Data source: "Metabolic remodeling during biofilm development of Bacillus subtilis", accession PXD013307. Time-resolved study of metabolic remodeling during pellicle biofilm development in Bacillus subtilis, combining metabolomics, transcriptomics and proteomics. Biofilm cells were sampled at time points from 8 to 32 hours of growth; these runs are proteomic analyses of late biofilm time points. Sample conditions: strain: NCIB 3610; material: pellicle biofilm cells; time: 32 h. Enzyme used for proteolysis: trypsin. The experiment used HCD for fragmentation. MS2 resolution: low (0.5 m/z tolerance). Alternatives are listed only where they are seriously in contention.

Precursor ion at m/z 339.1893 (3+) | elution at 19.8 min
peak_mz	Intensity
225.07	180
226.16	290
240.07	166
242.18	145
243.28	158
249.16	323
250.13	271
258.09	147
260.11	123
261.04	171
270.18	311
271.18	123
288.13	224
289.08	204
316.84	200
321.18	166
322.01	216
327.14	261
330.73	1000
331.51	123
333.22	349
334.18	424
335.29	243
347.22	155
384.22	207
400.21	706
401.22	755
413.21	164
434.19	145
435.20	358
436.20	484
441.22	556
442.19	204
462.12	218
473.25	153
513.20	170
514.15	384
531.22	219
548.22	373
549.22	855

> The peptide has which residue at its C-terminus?
Residue: lysine (K).

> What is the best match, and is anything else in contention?
RLGNLDAEK (confidence 0.98)

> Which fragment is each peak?
a2 242.18; b2 270.18; y5++ 288.13; b3 327.14; p-H2O+++ 333.22; y3 347.22; b8++ 435.20; b4 441.22; b4 M+1 442.19; y4 462.12

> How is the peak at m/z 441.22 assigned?
m/z: 441.22 | Ion: b4 | Description: the first 4 residues (RLGN), charge 1+

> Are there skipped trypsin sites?
The missed-cleavage count is 1, with no cut after R1.